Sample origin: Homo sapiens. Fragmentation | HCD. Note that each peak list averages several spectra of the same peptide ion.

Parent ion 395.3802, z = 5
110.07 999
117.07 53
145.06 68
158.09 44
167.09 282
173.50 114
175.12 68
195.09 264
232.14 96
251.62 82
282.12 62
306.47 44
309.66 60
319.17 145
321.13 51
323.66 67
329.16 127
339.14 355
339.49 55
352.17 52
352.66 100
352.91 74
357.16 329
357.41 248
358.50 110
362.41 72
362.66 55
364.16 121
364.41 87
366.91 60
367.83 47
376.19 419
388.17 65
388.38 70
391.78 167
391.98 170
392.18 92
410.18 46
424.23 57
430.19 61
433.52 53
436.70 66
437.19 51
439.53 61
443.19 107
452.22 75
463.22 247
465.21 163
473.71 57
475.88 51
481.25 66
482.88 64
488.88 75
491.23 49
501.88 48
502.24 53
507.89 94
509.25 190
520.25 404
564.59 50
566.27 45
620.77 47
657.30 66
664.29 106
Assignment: HGSGLGHSSSHGQHGSGSGRS
Conf.: high
Species: Homo sapiens
Residues whose order the peaks leave open: H1-G2, S9-H11, Q13-S16, G17-S18, G19-S21
Explained peaks: {"110.07": "immonium H", "117.07": "GS-CO internal", "145.06": "GS internal", "167.09": "a2", "195.09": "b2", "282.12": "b3", "319.17": "y3", "321.13": "b4-H2O", "323.66": "b7++", "339.14": "b4", "364.16": "y8-NH3++", "367.83": "b12+++", "391.78": "p-H2O^5", "391.98": "p-NH3^5", "392.18": "p-NH3^5 M+1", "410.18": "SHGQ internal", "424.23": "a5", "436.70": "y9++", "443.19": "y14+++", "452.22": "b5", "463.22": "y5", "465.21": "y10++", "481.25": "a6", "488.88": "y15+++", "491.23": "b6-H2O", "507.89": "y16+++", "509.25": "b6", "564.59": "y18+++", "620.77": "y13++", "664.29": "y14++"}